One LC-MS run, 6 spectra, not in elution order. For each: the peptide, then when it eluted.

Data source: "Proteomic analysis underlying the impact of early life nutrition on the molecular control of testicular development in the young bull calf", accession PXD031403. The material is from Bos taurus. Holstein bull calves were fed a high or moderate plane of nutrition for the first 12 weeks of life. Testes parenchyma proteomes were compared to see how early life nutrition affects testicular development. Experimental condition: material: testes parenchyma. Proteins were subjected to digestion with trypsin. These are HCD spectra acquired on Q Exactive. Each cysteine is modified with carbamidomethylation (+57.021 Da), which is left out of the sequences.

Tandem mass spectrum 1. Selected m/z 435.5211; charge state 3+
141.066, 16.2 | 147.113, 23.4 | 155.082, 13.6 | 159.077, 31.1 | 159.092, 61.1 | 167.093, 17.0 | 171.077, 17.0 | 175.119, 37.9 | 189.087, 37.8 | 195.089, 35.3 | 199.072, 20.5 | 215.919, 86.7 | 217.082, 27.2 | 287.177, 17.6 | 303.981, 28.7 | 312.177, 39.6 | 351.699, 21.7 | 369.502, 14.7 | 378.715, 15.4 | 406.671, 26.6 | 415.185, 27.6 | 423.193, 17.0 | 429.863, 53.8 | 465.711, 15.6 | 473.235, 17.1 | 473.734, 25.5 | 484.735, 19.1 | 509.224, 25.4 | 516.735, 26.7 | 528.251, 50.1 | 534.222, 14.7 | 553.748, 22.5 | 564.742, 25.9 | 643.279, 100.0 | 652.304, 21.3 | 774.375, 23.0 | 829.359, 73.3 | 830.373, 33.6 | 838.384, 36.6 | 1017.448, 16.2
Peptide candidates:
#1 ASESTWDSEHR (prob. 99%)
Peaks accounted for: 643.28 (y5), 829.36 (y6), 159.09 (Imm-W), 528.25 (y4), 312.18 (y2), 175.12 (y1), 189.09 (internal ST), 159.08 (b2), 415.19 (y6^2), 217.08 (internal SE), 406.67 (y6-NH3^2), 564.74 (y9-H2O^2), 509.22 (y8^2), 199.07 (internal SE-H2O), 171.08 (internal ST-H2O), 141.07 (b2-H2O), 1017.45 (y8), 465.71 (y7^2)
Retention time: 20.1 min

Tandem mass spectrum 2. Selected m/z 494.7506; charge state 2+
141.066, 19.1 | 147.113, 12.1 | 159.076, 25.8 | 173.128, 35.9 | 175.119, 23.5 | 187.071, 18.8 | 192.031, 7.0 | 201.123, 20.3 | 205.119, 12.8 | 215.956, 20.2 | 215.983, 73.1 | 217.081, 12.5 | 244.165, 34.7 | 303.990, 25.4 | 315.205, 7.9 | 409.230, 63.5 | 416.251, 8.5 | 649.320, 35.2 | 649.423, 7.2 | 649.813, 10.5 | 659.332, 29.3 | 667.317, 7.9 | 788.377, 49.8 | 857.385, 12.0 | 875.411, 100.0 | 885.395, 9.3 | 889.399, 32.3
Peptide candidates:
#1 LSEDQTAPK (prob. 99%)
Peaks accounted for: 875.41 (y8), 788.38 (y7), 173.13 (a2), 244.17 (y2), 659.33 (y6), 201.12 (b2), 217.08 (internal SE), 147.11 (y1), 416.25 (y4), 315.21 (y3)
Retention time: 17.9 min

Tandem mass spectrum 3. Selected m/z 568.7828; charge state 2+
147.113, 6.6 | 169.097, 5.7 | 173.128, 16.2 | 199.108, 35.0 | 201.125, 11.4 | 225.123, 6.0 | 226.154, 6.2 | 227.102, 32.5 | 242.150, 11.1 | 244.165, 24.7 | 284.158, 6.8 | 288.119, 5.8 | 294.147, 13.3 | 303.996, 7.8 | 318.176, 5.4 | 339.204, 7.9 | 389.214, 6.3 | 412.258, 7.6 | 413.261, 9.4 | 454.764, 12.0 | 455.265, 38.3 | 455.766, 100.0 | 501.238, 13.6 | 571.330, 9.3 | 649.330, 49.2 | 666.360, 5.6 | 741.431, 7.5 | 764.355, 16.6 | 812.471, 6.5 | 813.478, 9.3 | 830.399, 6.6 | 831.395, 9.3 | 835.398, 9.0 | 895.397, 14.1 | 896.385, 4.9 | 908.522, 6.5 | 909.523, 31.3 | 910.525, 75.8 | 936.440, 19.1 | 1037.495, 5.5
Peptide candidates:
#1 VTTADPYANGK (prob. 99%)
Peaks accounted for: 649.33 (y6), 936.44 (y9), 764.36 (y7), 173.13 (a2), 201.13 (b2), 835.40 (y8), 284.16 (b3-H2O), 147.11 (y1), 389.21 (y4), 288.12 (internal TAD), 1037.50 (y10), 318.18 (y3)
Retention time: 23.7 min

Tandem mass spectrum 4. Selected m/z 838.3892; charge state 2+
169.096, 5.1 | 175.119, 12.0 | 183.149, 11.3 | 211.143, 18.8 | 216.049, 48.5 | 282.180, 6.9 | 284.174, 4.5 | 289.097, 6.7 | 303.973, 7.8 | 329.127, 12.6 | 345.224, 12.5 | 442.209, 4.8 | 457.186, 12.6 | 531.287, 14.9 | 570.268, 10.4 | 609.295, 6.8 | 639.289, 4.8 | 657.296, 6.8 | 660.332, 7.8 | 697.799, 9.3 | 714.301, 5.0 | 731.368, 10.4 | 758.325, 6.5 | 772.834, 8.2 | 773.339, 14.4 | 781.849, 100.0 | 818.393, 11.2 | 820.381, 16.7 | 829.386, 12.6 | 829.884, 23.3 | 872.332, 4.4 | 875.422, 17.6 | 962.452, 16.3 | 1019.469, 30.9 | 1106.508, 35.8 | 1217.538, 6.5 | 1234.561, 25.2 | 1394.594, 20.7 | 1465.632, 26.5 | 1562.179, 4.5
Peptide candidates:
#1 IPACQSGSGSAEGEAVR (prob. 99%)
Peaks accounted for: 781.85 (y16^2), 1106.51 (y12), 1019.47 (y11), 1465.63 (y15), 1234.56 (y13), 829.88 (precursor-NH3^2), 1394.59 (y14), 211.14 (b2), 875.42 (y9), 962.45 (y10), 531.29 (y5), 773.34 (y16-NH3^2), 329.13 (internal PAC), 457.19 (internal PACQ), 829.39 (precursor-H2O^2), 345.22 (y3), 175.12 (y1), 183.15 (a2), 818.39 (y8), 570.27 (b5), 731.37 (y7), 697.80 (y14^2), 772.83 (y16-H2O^2), 660.33 (y6), 282.18 (b3), 657.30 (b6), 289.10 (internal CQ), 1217.54 (y13-NH3), 169.10 (internal PA), 442.21 (b4), 639.29 (b6-H2O)
Retention time: 25.4 min

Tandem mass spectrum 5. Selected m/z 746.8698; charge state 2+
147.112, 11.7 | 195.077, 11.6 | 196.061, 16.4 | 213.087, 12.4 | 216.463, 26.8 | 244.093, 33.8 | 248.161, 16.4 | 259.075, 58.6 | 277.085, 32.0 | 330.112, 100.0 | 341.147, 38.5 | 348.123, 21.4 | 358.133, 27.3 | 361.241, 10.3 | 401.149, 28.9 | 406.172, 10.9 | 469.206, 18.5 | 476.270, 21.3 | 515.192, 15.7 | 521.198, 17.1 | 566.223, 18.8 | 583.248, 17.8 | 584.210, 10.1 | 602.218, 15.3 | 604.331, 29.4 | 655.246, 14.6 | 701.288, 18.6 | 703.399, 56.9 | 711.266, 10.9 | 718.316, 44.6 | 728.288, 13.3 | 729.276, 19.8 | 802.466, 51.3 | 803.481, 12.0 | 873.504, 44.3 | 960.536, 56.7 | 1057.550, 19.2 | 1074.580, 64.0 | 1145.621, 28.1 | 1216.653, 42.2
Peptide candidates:
#1 EM[Oxidation]AANSAVVQDITK (prob. 99%)
Peaks accounted for: 330.11 (b3-H2O), 1074.58 (y10), 259.08 (b2-H2O), 703.40 (y6), 960.54 (y9), 802.47 (y7), 873.50 (y8), 1216.65 (y12), 244.09 (internal QD), 277.09 (b2), 604.33 (y5), 401.15 (b4-H2O), 1145.62 (y11), 348.12 (b3), 476.27 (y4), 1057.55 (y10-NH3), 469.21 (b5-CH4SO), 248.16 (y2), 515.19 (b5-H2O), 602.22 (b6-H2O), 213.09 (b2-CH4SO), 147.11 (y1), 361.24 (y3)
Retention time: 44.5 min

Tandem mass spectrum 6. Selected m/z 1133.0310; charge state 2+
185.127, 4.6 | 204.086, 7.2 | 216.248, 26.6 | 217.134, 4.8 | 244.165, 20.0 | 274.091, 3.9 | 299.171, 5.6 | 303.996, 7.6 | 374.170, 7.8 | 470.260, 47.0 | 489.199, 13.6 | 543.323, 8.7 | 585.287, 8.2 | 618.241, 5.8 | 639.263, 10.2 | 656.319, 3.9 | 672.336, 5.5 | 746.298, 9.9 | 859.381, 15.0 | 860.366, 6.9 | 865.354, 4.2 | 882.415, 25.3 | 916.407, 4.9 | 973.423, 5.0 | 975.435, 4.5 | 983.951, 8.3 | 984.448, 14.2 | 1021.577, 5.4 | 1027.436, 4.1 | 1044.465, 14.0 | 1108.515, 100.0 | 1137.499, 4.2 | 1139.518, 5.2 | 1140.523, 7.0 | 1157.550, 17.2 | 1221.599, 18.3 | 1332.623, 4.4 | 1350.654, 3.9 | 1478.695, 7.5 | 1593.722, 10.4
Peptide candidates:
#1 ALNPFEDEQLPEPEADPEPK (prob. 99%)
Peaks accounted for: 1108.52 (y10), 470.26 (y4), 882.42 (y8), 244.17 (y2), 1221.60 (y11), 1157.55 (b10), 984.45 (y17^2 isotope), 1044.47 (b9), 489.20 (internal PFED), 1593.72 (y14), 639.26 (internal PEPEAD), 746.30 (internal PFEDEQ), 983.95 (y17^2), 585.29 (y5), 374.17 (internal PFE), 1478.70 (y13), 1140.52 (b10-NH3), 618.24 (internal PFEDE), 299.17 (b3), 672.34 (b6), 1139.52 (b10-H2O), 916.41 (b8), 185.13 (b2), 975.44 (y17-NH3^2), 1332.62 (y12-NH3), 1027.44 (b9-NH3), 656.32 (y6)
Retention time: 78.1 min